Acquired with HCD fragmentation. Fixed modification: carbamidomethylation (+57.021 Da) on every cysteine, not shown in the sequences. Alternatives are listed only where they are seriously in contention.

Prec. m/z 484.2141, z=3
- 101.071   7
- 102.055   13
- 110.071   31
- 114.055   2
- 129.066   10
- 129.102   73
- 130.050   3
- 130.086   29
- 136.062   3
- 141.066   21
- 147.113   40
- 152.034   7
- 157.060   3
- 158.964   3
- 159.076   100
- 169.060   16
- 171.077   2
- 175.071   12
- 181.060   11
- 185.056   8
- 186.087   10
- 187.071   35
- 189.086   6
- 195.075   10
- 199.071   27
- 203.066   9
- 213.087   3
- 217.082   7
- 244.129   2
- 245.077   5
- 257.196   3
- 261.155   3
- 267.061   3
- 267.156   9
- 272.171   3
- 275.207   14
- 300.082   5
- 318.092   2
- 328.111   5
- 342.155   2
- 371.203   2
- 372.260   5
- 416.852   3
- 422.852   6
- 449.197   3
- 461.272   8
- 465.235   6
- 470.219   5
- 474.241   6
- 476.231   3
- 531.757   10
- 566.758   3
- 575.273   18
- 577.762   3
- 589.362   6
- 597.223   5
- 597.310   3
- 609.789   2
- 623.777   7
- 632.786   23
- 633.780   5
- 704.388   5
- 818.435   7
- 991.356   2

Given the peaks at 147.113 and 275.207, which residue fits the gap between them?
The distance between the peaks is 128.094, which fits the residue mass of lysine (K), 128.095.

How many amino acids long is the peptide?
It has 13 residues.

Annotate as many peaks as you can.
ion	m/z
y1 +K	147.113
y2 +K	275.207
y4 +GE	461.272
y5 +K	589.362
y6 +D	704.388
y7 +N	818.435
y8++ +E	474.241
y9++ +D	531.757
y10++ +S	575.273
y11++ +D	632.786
b2 +DA	187.071
y1-H2O	129.102
y1-NH3	130.086
y2-H2O	257.196
y8-H2O++	465.235
y10-NH3++	566.758
y11-H2O++	623.777
b2-H2O	169.060
a2	159.076
DS-CO internal	175.071
DS-H2O internal	185.056
DS internal	203.066
DE-CO internal	217.082
DK internal	244.129
DE internal	245.077
DSD-H2O internal	300.082
DSD internal	318.092
Imm-E	102.055

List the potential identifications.
* DADSDENDKGEKK (0.99)

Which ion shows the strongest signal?
The peak at m/z 159.076 is the ion a2, which here means the first 2 residues (DA), charge 1+, minus CO.

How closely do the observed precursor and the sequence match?
The theoretical m/z is 484.2146, which gives an error of -1.0 ppm.